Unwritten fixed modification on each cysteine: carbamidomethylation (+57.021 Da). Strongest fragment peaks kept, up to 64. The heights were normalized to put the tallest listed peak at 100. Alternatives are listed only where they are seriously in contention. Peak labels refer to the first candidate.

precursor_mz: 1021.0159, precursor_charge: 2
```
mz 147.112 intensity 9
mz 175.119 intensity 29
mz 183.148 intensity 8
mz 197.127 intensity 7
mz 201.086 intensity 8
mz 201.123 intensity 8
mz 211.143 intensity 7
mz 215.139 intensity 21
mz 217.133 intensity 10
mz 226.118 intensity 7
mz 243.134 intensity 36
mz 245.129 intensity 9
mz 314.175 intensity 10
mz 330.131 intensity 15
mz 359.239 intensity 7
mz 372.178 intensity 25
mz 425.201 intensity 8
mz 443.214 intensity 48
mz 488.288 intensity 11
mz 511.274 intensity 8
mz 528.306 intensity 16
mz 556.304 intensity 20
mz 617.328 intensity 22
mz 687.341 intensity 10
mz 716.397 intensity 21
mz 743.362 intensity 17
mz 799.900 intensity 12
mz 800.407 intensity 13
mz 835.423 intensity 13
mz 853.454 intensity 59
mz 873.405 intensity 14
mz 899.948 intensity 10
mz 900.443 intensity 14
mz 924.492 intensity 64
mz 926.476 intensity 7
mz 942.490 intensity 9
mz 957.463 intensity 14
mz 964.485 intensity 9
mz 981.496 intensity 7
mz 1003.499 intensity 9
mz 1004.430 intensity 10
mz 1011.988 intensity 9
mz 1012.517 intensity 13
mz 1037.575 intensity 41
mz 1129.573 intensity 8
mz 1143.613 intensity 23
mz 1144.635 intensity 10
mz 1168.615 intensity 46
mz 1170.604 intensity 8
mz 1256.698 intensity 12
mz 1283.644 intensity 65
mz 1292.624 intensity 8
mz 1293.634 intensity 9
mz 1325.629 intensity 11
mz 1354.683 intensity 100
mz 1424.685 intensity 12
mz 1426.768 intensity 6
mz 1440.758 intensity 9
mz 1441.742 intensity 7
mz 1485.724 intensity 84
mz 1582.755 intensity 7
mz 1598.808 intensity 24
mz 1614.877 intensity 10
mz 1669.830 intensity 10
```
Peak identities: y1 175.12, internal EA 201.09, a2 215.14, b2 243.13, internal EEA 330.13, y3 359.24, b3 372.18, b4-H2O 425.20, b4 443.21, y4 488.29, a5 528.31, b5 556.30, y5 617.33, b6 687.34, y6 716.40, y13^2+ 743.36, y14^2+ 799.90, y14^2+ 13C 800.41, y15^2+ 835.42, y7 853.45, b8 873.41, y16^2+ 899.95, y16^2+ 13C 900.44, y8 924.49, b9 1004.43, y9 1037.58, y10 1168.62, y11 1283.64, b12 1325.63, y12 1354.68, b13 1424.69, y13 1485.72, y14 1598.81, y15 1669.83
Putative peptide: LEEALMADMLAHVEELAR, probability 0.99
Formula: C87H145N23O29S2; Mass error: +7.5 ppm; Matched intensity: 77%; Backbone bonds with an ion: 15 of 17; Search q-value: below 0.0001; Species: Homo sapiens; Measured neutral mass: 2040.017 Da; Order taken from the database: L1-E2, L16-A17

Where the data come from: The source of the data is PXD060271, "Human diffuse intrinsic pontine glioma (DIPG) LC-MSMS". The sample material stems from Homo sapiens. Experimental condition: material: cells; extract: anti-Flag immunoprecipitation. Protein cleavage by trypsin. Setup: Q Exactive HF, HCD.